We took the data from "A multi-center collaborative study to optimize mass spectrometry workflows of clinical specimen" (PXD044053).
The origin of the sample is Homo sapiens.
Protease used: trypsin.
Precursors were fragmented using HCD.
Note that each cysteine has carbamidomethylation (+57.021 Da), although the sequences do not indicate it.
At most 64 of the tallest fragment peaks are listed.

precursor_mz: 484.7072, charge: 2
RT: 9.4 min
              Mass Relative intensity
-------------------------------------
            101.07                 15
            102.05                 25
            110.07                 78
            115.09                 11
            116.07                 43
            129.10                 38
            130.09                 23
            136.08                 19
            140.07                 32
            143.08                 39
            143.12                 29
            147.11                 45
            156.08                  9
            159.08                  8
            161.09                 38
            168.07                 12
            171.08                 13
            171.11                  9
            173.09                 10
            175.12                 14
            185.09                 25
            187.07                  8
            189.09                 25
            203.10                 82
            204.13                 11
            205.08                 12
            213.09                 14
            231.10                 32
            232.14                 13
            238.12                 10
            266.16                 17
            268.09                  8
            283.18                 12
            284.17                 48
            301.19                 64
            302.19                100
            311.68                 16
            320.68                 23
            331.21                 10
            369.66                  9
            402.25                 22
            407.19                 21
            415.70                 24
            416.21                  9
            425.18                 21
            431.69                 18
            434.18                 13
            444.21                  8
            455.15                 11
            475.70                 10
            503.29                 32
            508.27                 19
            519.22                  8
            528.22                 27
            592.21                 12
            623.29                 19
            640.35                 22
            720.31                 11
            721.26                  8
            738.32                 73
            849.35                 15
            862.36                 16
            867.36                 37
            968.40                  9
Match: TEDDSHHK 99%
Modifications: none | Molecular formula: C38H57N13O17 | Cleavages seen: 6 of 7 | Precursor neutral mass: 967.400 Da | Cleavage: one end was not made by the enzyme
Fragment ions: 102.05 is E immonium | 110.07 is H immonium | 129.10 is y1-H2O | 130.09 is y1-NH3 | 147.11 is y1 | 203.10 is a2 | 213.09 is b2-H2O | 231.10 is b2 | 266.16 is y2-H2O | 284.17 is y2 | 369.66 is y6^2+ | 425.18 is y7-H2O^2+ | 434.18 is y7^2+ | 455.15 is int DDSH | 475.70 is parent-H2O^2+ | 508.27 is y4 | 623.29 is y5 | 720.31 is y6-H2O | 738.32 is y6 | 849.35 is y7-H2O | 867.36 is y7